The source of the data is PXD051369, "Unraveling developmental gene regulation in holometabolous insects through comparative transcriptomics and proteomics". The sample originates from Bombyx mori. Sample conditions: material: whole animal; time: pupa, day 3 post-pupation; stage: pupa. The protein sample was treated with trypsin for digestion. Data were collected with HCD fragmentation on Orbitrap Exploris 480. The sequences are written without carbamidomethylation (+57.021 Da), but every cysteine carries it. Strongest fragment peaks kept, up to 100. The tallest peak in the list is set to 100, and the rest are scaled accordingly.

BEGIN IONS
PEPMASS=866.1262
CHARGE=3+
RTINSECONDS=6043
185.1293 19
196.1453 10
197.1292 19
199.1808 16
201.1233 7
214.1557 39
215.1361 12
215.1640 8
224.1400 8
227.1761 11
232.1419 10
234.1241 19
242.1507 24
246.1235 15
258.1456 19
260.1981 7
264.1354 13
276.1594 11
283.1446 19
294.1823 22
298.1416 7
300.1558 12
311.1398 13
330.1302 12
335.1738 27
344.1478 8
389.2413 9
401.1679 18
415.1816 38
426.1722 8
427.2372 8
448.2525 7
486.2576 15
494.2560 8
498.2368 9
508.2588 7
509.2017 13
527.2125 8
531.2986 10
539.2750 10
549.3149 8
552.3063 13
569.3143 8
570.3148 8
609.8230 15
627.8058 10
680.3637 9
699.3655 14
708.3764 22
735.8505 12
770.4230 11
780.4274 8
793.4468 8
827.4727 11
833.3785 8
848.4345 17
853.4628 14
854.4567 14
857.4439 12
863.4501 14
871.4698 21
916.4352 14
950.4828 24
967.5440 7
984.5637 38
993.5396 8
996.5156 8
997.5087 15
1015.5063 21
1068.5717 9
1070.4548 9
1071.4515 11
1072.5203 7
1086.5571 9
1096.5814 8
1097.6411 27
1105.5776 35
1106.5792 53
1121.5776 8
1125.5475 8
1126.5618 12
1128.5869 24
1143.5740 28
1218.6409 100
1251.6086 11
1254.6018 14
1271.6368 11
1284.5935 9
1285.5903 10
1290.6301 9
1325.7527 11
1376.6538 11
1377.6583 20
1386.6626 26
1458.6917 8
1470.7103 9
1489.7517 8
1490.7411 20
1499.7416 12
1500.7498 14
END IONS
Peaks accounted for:
276.1594	y2
389.2413	y3
552.3063	y4
699.3655	y5
827.4727	y6
1086.5571	y9
1143.5740	y10
1271.6368	y11
1386.6626	y12
1499.7416	y13
863.4501	y15++
770.4230	b7
871.4698	b8
984.5637	b9
1097.6411	b10
549.3149	b10++
1325.7527	b12
258.1456	y2-H2O
1125.5475	y10-H2O
1126.5618	y10-NH3
1254.6018	y11-NH3
627.8058	y11-NH3++
853.4628	b8-H2O
854.4567	b8-NH3
427.2372	b8-H2O++
967.5440	b9-NH3
1500.7498	y13 isotope
First choice: KYNGPPLTLLLDQGSGDKFYLEK (prob. 0.99)
Modified residues: none | Calculated mass: 2595.3585 Da | Mass error: -0.6 ppm | Bond coverage: 13 of 22